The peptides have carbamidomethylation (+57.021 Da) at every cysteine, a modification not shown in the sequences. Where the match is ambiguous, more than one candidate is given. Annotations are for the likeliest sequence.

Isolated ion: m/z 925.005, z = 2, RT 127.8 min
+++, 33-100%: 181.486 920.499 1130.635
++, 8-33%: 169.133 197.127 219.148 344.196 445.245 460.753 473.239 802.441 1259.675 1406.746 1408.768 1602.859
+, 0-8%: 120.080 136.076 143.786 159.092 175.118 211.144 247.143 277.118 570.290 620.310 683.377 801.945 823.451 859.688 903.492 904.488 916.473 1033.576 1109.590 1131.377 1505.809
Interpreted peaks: y1 175.118, y6 823.451, y7 920.499, y7++ 460.753, y8 1033.576, y9 1130.635, y10 1259.675, y11 1406.746, y12 1505.809, y13 1602.859, y13++ 801.945, b2 247.143, b3 344.196, a2 219.148, internal-VP-CO 169.133, internal-VP 197.127, internal-PL 211.144, internal-FE 277.118, internal-PVFE 473.239, internal-PVFEP 570.290, internal-PVFEPL 683.377, immonium F 120.080, immonium Y 136.076, y13++ 13C 802.441
Proposed sequence: FVPVFEPLPPQYFIR
Estimated probability: 0.99
Modified residues: none; Molecular formula: C94H133N19O20; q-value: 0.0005; Protein match: U5 small nuclear ribonucleoprotein 200 kDa helicase (SNRNP200, O75643); Residues: 1255-1269; Protein's organism: Homo sapiens; Neutral mass: 1847.995 Da; Peptide ends: one end was not made by the enzyme; Stretches of unproven order: F1-V2, P10-I14

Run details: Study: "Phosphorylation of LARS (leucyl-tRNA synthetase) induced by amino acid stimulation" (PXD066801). The sample was prepared from Homo sapiens. Conditions of this sample: strain: HEK293T; material: cells; genotype: overexpression of FLAG-tagged LARS; extract: anti-FLAG affinity purification, in-gel digest of LARS band. Peptides were generated by digestion with trypsin. Mass spectrometer used: Orbitrap Eclipse.